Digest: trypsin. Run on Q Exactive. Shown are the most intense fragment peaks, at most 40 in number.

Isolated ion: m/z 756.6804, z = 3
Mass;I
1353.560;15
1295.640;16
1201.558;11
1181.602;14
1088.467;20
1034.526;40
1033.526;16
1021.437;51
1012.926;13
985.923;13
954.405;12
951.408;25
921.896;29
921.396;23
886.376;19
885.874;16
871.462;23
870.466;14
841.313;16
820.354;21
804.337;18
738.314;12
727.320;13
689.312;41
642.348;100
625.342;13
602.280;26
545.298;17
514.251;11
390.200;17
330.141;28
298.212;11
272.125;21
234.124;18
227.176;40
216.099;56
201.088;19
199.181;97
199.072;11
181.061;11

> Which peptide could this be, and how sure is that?
- IIAEAMGEHDLHFDSPDNEK - 99%

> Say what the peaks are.
199.181,a2
201.088,int AE
227.176,b2
272.125,int AEA
298.212,b3
390.200,y3
602.280,y5
689.312,y6
727.320,y12^2
804.337,y7
820.354,y14^2
885.874,y15^2
886.376,y15^2 M+1
921.396,y16^2
921.896,y16^2 M+1
951.408,y8
985.923,y17^2
1012.926,y18-NH3^2
1021.437,y18^2
1088.467,y9
1201.558,y10
Likely also present: SQNFYDLPPATEK [z=2] - b2 216.099, b3 330.141, y5 545.298, y6 642.348, y8 870.466, y9 1033.526